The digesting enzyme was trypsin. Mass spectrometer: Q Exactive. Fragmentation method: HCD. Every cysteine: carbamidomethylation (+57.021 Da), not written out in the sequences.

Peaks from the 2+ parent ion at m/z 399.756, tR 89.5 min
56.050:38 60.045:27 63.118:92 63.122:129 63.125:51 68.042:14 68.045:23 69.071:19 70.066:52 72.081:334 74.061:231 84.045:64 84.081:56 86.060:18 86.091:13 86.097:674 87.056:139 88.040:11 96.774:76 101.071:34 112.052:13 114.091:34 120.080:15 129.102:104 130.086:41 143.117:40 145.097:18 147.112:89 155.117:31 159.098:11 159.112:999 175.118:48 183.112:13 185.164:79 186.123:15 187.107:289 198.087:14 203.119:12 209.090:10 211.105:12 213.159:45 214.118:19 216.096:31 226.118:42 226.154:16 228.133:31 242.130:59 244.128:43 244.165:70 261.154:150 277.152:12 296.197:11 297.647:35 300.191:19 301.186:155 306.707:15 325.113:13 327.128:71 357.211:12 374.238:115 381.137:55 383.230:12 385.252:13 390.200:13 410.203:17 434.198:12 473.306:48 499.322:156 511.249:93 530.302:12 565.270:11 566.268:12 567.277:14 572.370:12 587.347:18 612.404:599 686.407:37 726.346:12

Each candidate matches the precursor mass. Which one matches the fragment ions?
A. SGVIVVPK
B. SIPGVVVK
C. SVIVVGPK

It is C, SVIVVGPK.

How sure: 0.98
Peak labels:
- 159.11: a2
- 86.10: imm(L/I)
- 612.40: y6
- 72.08: imm(V)
- 187.11: b2
- 499.32: y5
- 301.19: y3
- 129.10: y1-H2O
- 147.11: y1
- 185.16: internal-VI-CO
- 244.17: y2
- 84.08: imm(K-NH3)
- 70.07: imm(P)
- 213.16: internal-VI
- 130.09: y1-NH3
- 60.05: a1
- 300.19: b3
- 226.15: y2-H2O
- 306.71: y6 2+
- 383.23: y4-NH3